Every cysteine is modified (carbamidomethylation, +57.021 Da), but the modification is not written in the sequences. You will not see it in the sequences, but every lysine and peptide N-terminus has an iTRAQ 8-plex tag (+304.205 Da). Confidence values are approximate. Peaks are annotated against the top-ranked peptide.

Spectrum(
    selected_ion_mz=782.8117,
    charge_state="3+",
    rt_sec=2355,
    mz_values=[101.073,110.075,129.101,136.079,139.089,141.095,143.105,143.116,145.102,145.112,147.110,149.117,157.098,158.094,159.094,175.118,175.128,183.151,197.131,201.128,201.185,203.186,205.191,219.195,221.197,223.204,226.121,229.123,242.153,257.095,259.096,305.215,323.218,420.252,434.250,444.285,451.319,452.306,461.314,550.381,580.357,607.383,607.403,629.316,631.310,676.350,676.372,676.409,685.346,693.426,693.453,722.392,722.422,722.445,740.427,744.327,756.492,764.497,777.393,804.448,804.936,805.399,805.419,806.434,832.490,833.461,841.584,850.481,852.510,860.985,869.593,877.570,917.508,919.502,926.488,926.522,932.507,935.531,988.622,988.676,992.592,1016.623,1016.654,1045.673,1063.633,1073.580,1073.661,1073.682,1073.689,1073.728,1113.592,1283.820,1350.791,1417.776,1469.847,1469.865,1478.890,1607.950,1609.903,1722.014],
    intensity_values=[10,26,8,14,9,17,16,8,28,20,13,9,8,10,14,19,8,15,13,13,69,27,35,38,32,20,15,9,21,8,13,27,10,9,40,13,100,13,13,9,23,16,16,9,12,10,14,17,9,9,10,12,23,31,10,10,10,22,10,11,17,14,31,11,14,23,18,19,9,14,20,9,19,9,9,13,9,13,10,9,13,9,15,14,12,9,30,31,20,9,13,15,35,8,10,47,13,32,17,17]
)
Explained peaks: 451.319 is y1 | 580.357 is y2 | 693.453 is y3 | 764.497 is y4 | 877.570 is y5 | 992.592 is y6 | 1063.633 is y7 | 461.314 is b1 | 756.492 is b4 | 869.593 is b5 | 1016.654 is b6 | 1073.682 is b7 | 1283.820 is b9 | 1469.865 is b11 | 676.409 is y3-NH3 | 305.215 is cleaved tag
Candidates, best first:
1) RPVVLFGPIADIALEK (confidence 99%)
Formula: C96[13C]14H184N26[15N]2O27; Calculated mass: 2345.4296 Da; Precursor mass error: -7.0 ppm; Matched intensity: 22%; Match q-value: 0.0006; From protein: Tight junction protein 2 (TJP2, A0ABI7ZKL8); Organism: Felis catus; Neutral mass: 2345.413 Da

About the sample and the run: Origin (species): Felis catus. Digestion: trypsin. These spectra were measured on TripleTOF 5600.